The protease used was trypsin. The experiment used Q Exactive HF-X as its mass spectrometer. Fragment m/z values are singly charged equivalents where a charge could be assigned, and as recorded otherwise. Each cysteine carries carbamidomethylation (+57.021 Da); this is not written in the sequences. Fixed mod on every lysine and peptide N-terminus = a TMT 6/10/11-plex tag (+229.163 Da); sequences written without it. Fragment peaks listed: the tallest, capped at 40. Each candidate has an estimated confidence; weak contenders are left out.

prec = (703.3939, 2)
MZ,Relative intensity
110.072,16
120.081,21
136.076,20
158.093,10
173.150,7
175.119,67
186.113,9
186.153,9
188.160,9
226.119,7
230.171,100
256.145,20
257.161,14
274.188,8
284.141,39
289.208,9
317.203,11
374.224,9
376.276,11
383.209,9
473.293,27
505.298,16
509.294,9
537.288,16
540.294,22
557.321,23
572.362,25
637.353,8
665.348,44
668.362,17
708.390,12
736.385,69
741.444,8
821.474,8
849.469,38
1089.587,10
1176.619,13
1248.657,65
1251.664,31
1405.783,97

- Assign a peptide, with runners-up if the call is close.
  1. SGYQALPWVR: 99%

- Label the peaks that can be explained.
  y1 = 175.119, y2 = 274.188, y4 = 557.321, y6 = 741.444, y9 = 1089.587, b1 = 317.203, b2 = 374.224, b3 = 537.288, b4 = 665.348, b5 = 736.385, b6 = 849.469, y1-NH3 = 158.093, y2-NH3 = 257.161, y4-NH3 = 540.294, a1 = 289.208, a3 = 509.294, a4 = 637.353, a5 = 708.390, a6 = 821.474, precursor = 1405.783, internal PW-CO = 256.145, internal PW = 284.141, internal PWV = 383.209, imm Y = 136.076, cleaved tag = 230.171

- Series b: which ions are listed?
  b1, b2, b3, b4, b5 and b6.